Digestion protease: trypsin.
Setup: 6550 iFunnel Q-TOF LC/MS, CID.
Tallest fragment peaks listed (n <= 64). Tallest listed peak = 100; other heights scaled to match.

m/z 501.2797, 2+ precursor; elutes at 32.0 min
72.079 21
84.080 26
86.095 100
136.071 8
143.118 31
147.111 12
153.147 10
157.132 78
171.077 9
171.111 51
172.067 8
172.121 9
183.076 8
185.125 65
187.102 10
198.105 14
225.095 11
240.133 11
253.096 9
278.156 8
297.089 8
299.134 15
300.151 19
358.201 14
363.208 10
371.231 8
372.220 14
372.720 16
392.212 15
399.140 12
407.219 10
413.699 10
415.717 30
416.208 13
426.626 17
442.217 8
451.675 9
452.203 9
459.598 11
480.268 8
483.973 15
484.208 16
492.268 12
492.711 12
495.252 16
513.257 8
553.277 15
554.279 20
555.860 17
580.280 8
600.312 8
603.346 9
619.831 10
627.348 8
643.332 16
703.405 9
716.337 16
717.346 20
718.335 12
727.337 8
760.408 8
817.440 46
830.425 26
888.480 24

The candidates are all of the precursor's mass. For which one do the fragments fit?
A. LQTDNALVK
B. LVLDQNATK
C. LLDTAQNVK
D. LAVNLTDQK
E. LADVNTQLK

It is E, LADVNTQLK.

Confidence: fairly high
Fragment matches: 147.11 [y1 +K], 603.35 [y5], 817.44 [y7 +DV], 888.48 [y8 +A], 185.13 [b2 +LA], 300.15 [b3 +D], 513.26 [b5 +VN], 371.23 [y3-NH3], 495.25 [b5-H2O], 157.13 [a2], 492.27 [p-H2O²⁺], 72.08 [immonium V], 84.08 [immonium K-NH3], 86.10 [immonium L/I]